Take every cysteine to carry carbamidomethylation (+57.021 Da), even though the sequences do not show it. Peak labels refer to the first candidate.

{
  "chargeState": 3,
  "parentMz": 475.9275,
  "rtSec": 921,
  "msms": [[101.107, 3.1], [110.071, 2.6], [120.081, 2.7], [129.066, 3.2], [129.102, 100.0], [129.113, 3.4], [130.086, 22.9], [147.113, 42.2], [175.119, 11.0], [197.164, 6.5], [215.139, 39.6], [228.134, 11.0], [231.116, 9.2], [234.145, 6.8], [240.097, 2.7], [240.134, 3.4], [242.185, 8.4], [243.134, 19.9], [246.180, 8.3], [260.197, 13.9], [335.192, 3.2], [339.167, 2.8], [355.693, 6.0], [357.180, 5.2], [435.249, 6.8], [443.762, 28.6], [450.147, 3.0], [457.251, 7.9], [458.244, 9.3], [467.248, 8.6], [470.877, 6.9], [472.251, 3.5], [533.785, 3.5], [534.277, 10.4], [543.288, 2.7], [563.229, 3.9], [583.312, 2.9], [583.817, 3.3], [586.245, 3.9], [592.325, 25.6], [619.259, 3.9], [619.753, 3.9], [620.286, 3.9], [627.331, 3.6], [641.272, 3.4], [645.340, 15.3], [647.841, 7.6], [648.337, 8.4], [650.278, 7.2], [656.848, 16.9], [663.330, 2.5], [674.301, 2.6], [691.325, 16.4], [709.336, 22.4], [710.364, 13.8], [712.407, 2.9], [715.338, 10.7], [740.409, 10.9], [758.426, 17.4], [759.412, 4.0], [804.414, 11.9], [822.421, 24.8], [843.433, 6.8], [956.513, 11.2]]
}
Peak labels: 101.107 = Imm-K, 110.071 = Imm-H, 129.102 = y1-H2O, 130.086 = y1-NH3, 147.113 = y1, 215.139 = a2, 234.145 = y2, 243.134 = b2, 335.192 = y3, 472.251 = y4, 533.785 = y9-H2O++, 534.277 = y9-NH3++, 583.817 = y10-NH3++, 592.325 = y10++, 647.841 = y11-H2O++, 648.337 = y11-NH3++, 656.848 = y11++, 715.338 = y6, 843.433 = y7, 956.513 = y8
Candidate: IEVQLKNEHTSK
Confidence: 0.99
Modifications: none; Elemental formula: C61H104N18O21; Matched intensity: 50%; Backbone bonds with an ion: 9 of 11; Source protein: Vitamin K-dependent protein S (PROS1, P07225); Protein's organism: Homo sapiens
Apparently also in the isolation window: KLCM[Oxidation]AALK, charge 2, m/z 475.76; its peaks: 242.185 = b2, 260.197 = y2, 620.286 = b5, 691.325 = b6, 709.336 = y6, 804.414 = b7, 822.421 = y7

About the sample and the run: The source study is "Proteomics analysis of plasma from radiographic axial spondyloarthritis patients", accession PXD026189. The sample under study is from Homo sapiens. Digested with trypsin. The instrument in this experiment was Q Exactive HF.